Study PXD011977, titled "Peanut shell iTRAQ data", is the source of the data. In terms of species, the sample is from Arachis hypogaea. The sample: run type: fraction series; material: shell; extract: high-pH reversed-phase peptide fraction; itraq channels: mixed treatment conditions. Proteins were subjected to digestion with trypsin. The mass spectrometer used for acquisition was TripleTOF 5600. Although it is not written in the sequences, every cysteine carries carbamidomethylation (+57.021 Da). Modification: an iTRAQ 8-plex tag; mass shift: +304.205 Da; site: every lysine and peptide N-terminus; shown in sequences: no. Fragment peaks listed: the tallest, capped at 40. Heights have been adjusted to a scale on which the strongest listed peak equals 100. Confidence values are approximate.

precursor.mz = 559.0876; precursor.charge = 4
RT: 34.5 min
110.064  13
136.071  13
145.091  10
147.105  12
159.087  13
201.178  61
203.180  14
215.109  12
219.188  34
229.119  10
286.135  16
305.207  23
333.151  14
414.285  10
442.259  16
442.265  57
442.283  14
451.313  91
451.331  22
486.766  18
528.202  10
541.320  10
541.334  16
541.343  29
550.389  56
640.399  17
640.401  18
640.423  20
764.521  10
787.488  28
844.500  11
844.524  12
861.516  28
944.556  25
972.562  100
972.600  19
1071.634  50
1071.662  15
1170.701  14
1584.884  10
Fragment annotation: 451.313 is y(1)+ +K, 550.389 is y(2)+ +V, 442.265 is b(1)+ +H, 541.343 is b(2)+ +V, 640.401 is b(3)+ +V, 787.488 is b(4)+ +F, 844.500 is b(5)+ +G, 972.562 is b(6)+ +Q, 1071.634 is b(7)+ +V, 1170.701 is b(8)+ +V, 1584.884 is b(12)+, 414.285 is a(1)+, 229.119 is internal VE
Best hit: HVVFGQVVEGLDVVK, probability 99%
Calculated mass: 2232.3092 Da; Precursor mass error: +5.4 ppm; Intensity explained: 50%; Backbone bonds with an ion: 11 of 14; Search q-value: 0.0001; Organism: Arachis hypogaea; Order not shown by the fragments: E9-D12